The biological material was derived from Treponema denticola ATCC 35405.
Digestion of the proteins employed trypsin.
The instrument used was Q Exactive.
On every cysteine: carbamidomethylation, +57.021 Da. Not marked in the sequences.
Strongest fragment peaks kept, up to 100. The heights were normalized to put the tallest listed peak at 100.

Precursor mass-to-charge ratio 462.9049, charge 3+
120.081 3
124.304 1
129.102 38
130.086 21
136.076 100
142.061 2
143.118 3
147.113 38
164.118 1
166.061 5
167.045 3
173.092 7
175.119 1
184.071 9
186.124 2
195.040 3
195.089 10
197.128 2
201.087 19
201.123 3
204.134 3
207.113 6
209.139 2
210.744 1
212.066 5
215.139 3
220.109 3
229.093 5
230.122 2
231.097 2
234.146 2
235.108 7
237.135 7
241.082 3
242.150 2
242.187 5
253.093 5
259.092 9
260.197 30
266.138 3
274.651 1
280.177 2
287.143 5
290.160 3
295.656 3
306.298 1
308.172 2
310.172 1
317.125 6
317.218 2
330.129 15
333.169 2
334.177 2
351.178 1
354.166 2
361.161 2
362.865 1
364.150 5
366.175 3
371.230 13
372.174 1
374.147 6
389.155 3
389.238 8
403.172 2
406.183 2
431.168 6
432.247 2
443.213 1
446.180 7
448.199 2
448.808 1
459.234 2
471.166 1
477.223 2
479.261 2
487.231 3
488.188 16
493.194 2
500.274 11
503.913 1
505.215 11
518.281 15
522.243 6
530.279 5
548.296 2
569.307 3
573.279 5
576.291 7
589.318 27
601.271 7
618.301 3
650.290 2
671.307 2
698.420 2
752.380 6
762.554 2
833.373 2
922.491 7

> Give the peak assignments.
y1 (147.113) | y2 (260.197) | y3 (389.238) | y4 (518.281) | y5 (589.318) | y6 (752.380) | y8 (922.491) | y9^2+ (530.279) | b2 (229.093) | b5 (522.243) | y1-H2O (129.102) | y1-NH3 (130.086) | y2-H2O (242.187) | y3-H2O (371.230) | y4-H2O (500.274) | b2-NH3 (212.066) | b4-NH3 (448.199) | b5-NH3 (505.215) | b6-NH3 (618.301) | int. AE-CO (173.092) | int. HG (195.089) | int. AE (201.087) | int. YA-CO (207.113) | int. VH-CO (209.139) | int. EE-CO (231.097) | int. YA (235.108) | int. VH (237.135) | int. EE-H2O (241.082) | int. EE (259.092) | int. HGI (308.172) | int. AEE (330.129) | int. GIY (334.177) | int. NVH (351.178) | int. EEL-H2O (354.166) | int. YAE (364.150) | int. EEL (372.174) | int. AEEL (443.213) | int. YAEE (493.194) | immonium Y (136.076)

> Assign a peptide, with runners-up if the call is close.
NNVHGIYAEELK, 99%

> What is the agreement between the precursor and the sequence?
Calc. m/z 462.9053, error -0.8 ppm.

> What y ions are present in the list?
y1, y2, y3, y4, y5, y6, y8 and y9.

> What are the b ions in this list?
b2 and b5.